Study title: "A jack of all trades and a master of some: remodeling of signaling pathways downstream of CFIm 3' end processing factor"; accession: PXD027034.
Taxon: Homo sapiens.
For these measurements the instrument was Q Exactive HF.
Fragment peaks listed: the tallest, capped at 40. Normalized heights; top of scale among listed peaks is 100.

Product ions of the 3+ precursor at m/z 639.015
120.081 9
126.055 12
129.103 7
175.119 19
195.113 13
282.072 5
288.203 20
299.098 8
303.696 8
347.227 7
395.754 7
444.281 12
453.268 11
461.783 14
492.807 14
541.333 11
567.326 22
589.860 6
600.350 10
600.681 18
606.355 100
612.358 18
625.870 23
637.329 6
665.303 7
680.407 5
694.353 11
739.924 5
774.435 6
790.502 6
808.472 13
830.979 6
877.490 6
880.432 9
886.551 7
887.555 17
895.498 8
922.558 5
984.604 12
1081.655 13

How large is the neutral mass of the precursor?
The value is 1914.023 Da, the product of (m/z − 1.00728) and 3.

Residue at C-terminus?
R, that is, arginine.

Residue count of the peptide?
16 residues.

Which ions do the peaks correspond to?
y1 = 175.119, y8 = 922.558, y8^2+ = 461.783, y11^2+ = 625.870, y13^2+ = 739.924, b5 = 665.303, y8-NH3^2+ = 453.268, y14-H3PO4^2+ = 774.435, y15-H3PO4^2+ = 830.979, b5-H3PO4 = 567.326, b6-H3PO4 = 680.407, b7-H3PO4 = 808.472, b8-H3PO4 = 895.498, p-H3PO4^3+ = 606.355, internal PP = 195.113

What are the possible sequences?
{"RLS[Phospho]LDIQSPPNIGLRR": "99%"}

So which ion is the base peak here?
The signal at m/z 606.355 corresponds to p-H3PO4^3+, namely the whole peptide after loss of phosphoric acid.

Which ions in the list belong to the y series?
y1, y8, y11 and y13.